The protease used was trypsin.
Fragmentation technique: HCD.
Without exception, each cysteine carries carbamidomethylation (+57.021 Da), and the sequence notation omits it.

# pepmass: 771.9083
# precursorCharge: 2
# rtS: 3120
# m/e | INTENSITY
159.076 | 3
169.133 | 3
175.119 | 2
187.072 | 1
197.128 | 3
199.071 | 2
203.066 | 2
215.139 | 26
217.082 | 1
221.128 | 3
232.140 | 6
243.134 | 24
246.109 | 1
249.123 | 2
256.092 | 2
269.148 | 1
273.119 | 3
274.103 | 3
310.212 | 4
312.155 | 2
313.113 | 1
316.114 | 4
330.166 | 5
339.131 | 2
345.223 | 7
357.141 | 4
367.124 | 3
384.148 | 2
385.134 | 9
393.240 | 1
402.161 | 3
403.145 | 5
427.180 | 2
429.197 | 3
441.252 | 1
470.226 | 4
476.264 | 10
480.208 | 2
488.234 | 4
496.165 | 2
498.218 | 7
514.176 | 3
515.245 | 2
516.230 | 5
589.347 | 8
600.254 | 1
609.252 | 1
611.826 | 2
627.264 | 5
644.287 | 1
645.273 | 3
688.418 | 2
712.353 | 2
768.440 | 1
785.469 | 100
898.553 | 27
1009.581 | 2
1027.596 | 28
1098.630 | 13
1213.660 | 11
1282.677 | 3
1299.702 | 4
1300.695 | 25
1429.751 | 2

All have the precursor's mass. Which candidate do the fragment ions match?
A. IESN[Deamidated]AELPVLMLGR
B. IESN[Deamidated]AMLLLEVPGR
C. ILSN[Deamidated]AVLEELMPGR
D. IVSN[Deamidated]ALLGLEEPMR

Answer: A, IESN[Deamidated]AELPVLMLGR.

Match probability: 0.90
What each peak is: int N[Deamidated]A-28 159.076 | int PV-28 169.133 | y1 175.119 | int N[Deamidated]A 187.072 | int PV 197.128 | int ES-18 199.071 | int SN[Deamidated] 203.066 | a2 215.139 | int ES 217.082 | y2 232.140 | b2 243.134 | int SN[Deamidated]A-18 256.092 | int SN[Deamidated]A 274.103 | int LPV 310.212 | b3-18 312.155 | int N[Deamidated]AE 316.114 | b3 330.166 | y3 345.223 | y7^2 393.240 | int ESN[Deamidated]A 403.145 | b4-18 427.180 | int N[Deamidated]AEL 429.197 | int PVLM 441.252 | y4 476.264 | a5 488.234 | b5-18 498.218 | b5 516.230 | y5 589.347 | b6-18 627.264 | b6 645.273 | y6 688.418 | y7-17 768.440 | y7 785.469 | y8 898.553 | y9-18 1009.581 | y9 1027.596 | y10 1098.630 | y11 1213.660 | y12-18 1282.677 | y12 1300.695